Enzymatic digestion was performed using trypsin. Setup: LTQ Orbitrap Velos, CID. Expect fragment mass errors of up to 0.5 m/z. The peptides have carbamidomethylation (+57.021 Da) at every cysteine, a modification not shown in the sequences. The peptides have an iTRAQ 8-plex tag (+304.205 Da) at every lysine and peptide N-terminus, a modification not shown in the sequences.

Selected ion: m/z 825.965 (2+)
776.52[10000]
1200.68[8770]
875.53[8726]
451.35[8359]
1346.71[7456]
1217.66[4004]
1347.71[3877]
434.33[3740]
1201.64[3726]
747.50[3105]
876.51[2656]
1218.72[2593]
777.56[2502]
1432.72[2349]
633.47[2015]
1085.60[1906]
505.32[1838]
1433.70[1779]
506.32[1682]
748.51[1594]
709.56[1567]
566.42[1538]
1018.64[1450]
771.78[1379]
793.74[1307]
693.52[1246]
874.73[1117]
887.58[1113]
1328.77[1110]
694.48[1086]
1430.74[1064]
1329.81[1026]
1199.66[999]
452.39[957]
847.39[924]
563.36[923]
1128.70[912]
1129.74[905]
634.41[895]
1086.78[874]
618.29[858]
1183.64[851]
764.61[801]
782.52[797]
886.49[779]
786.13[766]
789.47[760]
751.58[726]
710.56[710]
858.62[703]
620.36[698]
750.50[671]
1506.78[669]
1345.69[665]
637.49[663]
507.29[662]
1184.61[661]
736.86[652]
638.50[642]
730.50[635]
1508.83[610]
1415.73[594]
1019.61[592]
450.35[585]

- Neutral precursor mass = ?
  1649.915 Da, obtained as 2 × (m/z − 1.00728).

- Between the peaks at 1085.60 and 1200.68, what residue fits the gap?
  A gap of 115.08 fits aspartate (D), residue mass 115.03.

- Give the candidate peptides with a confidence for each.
  * EAQNQPIDK, 0.99

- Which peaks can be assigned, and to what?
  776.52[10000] [y4]
1200.68[8770] [b8]
875.53[8726] [b5]
451.35[8359] [y1]
1346.71[7456] [unknown]
1217.66[4004] [y8]
1347.71[3877] [unknown]
434.33[3740] [b1]
1201.64[3726] [b8 13C]
747.50[3105] [b4]
876.51[2656] [b5 13C]
1218.72[2593] [y8 13C]
777.56[2502] [y4 13C]
1432.72[2349] [unknown]
633.47[2015] [b3]
1085.60[1906] [b7]
505.32[1838] [b2]
1433.70[1779] [unknown]
506.32[1682] [unknown]
748.51[1594] [b4 13C]
709.56[1567] [unknown]
566.42[1538] [y2]
1018.64[1450] [y6]
771.78[1379] [unknown]
793.74[1307] [unknown]
693.52[1246] [unknown]
874.73[1117] [unknown]
887.58[1113] [y5-NH3]
1328.77[1110] [unknown]
694.48[1086] [unknown]
1430.74[1064] [unknown]
1329.81[1026] [unknown]
1199.66[999] [y8-H2O]
452.39[957] [y1 13C]
847.39[924] [unknown]
563.36[923] [unknown]
1128.70[912] [y7-H2O]
1129.74[905] [unknown]
634.41[895] [b3 13C]
1086.78[874] [b7 13C]
618.29[858] [unknown]
1183.64[851] [b8-NH3]
764.61[801] [unknown]
782.52[797] [unknown]
886.49[779] [y5-H2O]
786.13[766] [unknown]
789.47[760] [unknown]
751.58[726] [unknown]
710.56[710] [unknown]
858.62[703] [b5-NH3]
620.36[698] [unknown]
750.50[671] [unknown]
1506.78[669] [unknown]
1345.69[665] [unknown]
637.49[663] [unknown]
507.29[662] [unknown]
1184.61[661] [b8-NH3 13C]
736.86[652] [unknown]
638.50[642] [unknown]
730.50[635] [b4-NH3]
1508.83[610] [unknown]
1415.73[594] [unknown]
1019.61[592] [y6 13C]
450.35[585] [unknown]

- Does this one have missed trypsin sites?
  No site was missed.

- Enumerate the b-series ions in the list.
  b1, b2, b3, b4, b5, b7 and b8.

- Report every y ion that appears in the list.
  y1, y2, y4, y6 and y8.

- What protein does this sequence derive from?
  Cleavage stimulation factor subunit 3 (Cstf3, F1M4W7, Rattus norvegicus), residues 41 to 49 (other genes whose proteins hold it: 1).